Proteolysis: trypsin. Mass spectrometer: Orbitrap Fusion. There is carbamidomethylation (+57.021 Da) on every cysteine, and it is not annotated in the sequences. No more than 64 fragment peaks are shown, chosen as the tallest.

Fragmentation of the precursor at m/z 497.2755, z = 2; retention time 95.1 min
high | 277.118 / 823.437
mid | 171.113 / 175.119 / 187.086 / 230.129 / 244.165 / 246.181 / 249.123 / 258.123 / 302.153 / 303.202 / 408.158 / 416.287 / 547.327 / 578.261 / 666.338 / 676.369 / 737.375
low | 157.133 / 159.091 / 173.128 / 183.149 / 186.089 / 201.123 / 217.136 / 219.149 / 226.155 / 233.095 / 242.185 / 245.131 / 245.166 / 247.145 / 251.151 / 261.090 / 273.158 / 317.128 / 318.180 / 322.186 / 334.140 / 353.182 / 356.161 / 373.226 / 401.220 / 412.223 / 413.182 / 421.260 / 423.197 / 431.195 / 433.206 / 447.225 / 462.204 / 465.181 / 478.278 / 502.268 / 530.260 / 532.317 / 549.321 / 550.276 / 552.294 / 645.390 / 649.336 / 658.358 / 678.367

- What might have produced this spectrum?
  AVFEMLGVK
Estimated confidence: near certain

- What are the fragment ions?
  [(246.181, "y2+"), (303.202, "y3+"), (416.287, "y4+"), (547.327, "y5+"), (676.369, "y6+"), (823.437, "y7+"), (412.223, "y7++"), (171.113, "b2+"), (318.180, "b3+"), (447.225, "b4+"), (578.261, "b5+"), (658.358, "y6-H2O+"), (217.136, "int. ML-CO"), (219.149, "int. VF-CO"), (233.095, "int. EM-CO"), (245.131, "int. ML"), (247.145, "int. VF"), (249.123, "int. FE-CO"), (261.090, "int. EM"), (277.118, "int. FE"), (302.153, "int. MLG"), (401.220, "int. MLGV"), (408.158, "int. FEM"), (431.195, "int. EMLG")]

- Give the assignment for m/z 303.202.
  Peak m/z 303.202 -> y3+: the last 3 residues (GVK), charge 1+.

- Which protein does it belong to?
  Small ribosomal subunit protein uS5 (rpsE, Q5LW41, Ruegeria pomeroyi), residues 124 to 132.